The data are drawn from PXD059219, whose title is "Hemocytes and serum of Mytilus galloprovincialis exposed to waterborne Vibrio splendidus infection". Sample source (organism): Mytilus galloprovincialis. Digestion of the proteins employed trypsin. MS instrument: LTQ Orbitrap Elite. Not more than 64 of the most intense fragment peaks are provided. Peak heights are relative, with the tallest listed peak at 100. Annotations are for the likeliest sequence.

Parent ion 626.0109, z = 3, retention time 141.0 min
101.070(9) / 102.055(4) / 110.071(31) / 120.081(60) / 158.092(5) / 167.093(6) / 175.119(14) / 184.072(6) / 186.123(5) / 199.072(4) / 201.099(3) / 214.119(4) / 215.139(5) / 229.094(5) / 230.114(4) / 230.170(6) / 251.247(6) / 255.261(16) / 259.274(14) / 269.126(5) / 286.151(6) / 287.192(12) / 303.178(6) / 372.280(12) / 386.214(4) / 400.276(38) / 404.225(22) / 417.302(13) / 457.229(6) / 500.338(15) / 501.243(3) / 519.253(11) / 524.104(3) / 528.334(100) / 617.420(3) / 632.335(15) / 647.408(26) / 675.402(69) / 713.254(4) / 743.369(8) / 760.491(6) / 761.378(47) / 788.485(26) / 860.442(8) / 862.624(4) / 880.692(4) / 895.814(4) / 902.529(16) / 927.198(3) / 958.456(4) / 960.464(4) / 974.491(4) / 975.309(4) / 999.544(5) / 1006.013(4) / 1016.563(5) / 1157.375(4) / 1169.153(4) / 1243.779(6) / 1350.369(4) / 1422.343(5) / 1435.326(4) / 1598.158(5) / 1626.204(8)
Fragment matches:
101.070 → imm(Q)
102.055 → imm(E)
120.081 → imm(F)
158.092 → y(1)-NH3
175.119 → y(1)
186.123 → NV-CO internal
201.099 → NN-CO internal
214.119 → NV internal
229.094 → NN internal
230.114 → TQ internal
230.170 → cleaved tag
286.151 → y(2)-NH3
287.192 → b(1)
303.178 → y(2)
372.280 → a(2)
386.214 → y(3)-H2O
400.276 → b(2)
404.225 → y(3)
457.229 → VELD internal
500.338 → a(3)
501.243 → y(4)-H2O
519.253 → y(4)
528.334 → b(3)
632.335 → y(5)
647.408 → a(4)
675.402 → b(4)
743.369 → y(6)-H2O
760.491 → a(5)
761.378 → y(6)
788.485 → b(5)
860.442 → y(7)
902.529 → b(6)
974.491 → y(8)
999.544 → b(7)-NH3
1016.563 → b(7)
Putative peptide: (tmt)-GIQFLNNVELDTQR (0.99)
Modifications: a TMT 6/10/11-plex tag on the N-terminus; Calculated monoisotopic mass: 1875.0053 Da; Precursor mass error: +3.0 ppm; Intensity explained: 76%; Backbone bonds with an ion: 13 of 13; Protein match: Uncharacterized protein (MGAL_10B088817, A0A8B6HEA1); Protein positions: 580-593; Observed mass: 1875.011 Da